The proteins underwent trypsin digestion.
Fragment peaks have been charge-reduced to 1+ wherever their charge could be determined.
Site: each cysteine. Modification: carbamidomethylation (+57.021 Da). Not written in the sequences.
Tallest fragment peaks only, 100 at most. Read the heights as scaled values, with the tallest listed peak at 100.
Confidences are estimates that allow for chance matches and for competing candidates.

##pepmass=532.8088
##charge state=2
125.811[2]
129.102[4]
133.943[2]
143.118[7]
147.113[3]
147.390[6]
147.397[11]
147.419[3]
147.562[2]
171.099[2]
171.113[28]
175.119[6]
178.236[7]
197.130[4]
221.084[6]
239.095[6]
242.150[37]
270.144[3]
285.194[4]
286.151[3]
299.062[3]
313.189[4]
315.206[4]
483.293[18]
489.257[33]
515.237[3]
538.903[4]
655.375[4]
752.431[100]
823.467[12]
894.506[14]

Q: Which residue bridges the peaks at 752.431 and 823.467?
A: Gap of 71.036 observed, consistent with residue mass 71.037 for alanine (A).

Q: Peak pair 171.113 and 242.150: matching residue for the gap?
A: Between the peaks lies a gap of 71.037, matching alanine (A), for which the residue mass is 71.037.

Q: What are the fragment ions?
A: {"129.102": "y1-H2O", "143.118": "a2", "147.113": "y1", "171.113": "b2", "242.150": "b3", "270.144": "internal APT", "285.194": "a4", "313.189": "b4", "315.206": "y3", "483.293": "y5", "655.375": "y7", "752.431": "y8", "823.467": "y9", "894.506": "y10"}

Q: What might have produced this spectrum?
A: VAAAPTAPAPAK
P(correct): 99%

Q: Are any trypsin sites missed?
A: No.

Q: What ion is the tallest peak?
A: m/z 752.431 is y8: the last 8 residues (PTAPAPAK), charge 1+.